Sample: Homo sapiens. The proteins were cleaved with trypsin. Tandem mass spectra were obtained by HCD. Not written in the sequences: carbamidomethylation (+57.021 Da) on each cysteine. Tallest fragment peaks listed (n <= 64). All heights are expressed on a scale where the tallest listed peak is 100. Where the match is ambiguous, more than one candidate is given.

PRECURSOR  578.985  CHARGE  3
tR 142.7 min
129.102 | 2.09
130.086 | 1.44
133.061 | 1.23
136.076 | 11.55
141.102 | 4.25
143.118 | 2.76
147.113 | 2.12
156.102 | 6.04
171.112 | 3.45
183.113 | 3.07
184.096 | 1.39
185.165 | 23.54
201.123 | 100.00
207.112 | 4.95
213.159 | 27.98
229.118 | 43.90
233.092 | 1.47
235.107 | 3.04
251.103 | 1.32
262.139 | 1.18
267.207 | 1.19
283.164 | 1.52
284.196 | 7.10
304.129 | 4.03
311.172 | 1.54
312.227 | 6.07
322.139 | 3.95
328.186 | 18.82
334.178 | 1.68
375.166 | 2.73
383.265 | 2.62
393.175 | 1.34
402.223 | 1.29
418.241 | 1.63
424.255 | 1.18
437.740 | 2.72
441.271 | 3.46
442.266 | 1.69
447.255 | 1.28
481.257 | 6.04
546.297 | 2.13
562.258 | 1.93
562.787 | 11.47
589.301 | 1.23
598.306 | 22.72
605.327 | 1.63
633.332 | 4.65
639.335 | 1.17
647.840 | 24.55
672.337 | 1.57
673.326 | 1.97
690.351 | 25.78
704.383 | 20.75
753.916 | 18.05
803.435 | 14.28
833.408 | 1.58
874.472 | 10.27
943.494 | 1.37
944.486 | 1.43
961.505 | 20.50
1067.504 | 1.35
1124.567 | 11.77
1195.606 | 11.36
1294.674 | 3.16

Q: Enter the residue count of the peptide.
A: Number of residues: 16.

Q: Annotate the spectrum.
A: y1+ = 147.113 | y2+ = 262.139 | y3+ = 418.241 | y4+ = 546.297 | y5+ = 633.332 | y6+ = 690.351 | y7+ = 803.435 | y7++ = 402.223 | y8+ = 874.472 | y8++ = 437.740 | y9+ = 961.505 | y9++ = 481.257 | y10+ = 1124.567 | y10++ = 562.787 | y11+ = 1195.606 | y11++ = 598.306 | y12+ = 1294.674 | y12++ = 647.840 | y13++ = 704.383 | y14++ = 753.916 | b2+ = 229.118 | b3+ = 328.186 | b4+ = 441.271 | y1-H2O+ = 129.102 | y1-NH3+ = 130.086 | y6-H2O+ = 672.337 | y6-NH3+ = 673.326 | y9-H2O+ = 943.494 | y9-NH3+ = 944.486 | y11-H2O++ = 589.301 | a2+ = 201.123 | internal-VA-CO = 143.118 | internal-VA = 171.112 | internal-IV-CO = 185.165 | internal-AY-CO = 207.112 | internal-IV = 213.159 | internal-YS-H2O = 233.092 | internal-AY = 235.107 | internal-YS = 251.103 | internal-LVA = 284.196 | internal-AYS-H2O = 304.129 | internal-VLV = 312.227 | internal-AYS = 322.139 | internal-VAY = 334.178 | internal-VLVA = 383.265 | internal-AYSA = 393.175 | imm Y = 136.076

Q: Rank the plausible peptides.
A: DIVLVAYSALGSQRDK
Conf.: 99%

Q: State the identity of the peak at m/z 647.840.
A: The identity of the m/z 647.840 peak is y12++: the last 12 residues (VAYSALGSQRDK), charge 2+.

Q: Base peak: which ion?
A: m/z 201.123, ion a2+, the first 2 residues (DI), charge 1+, minus CO.

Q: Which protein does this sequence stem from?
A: Aldo-keto reductase family 1 member C3 (AKR1C3, P42330), residues 210 to 225.

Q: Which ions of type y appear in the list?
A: y1, y2, y3, y4, y5, y6, y7, y8, y9, y10, y11, y12, y13 and y14.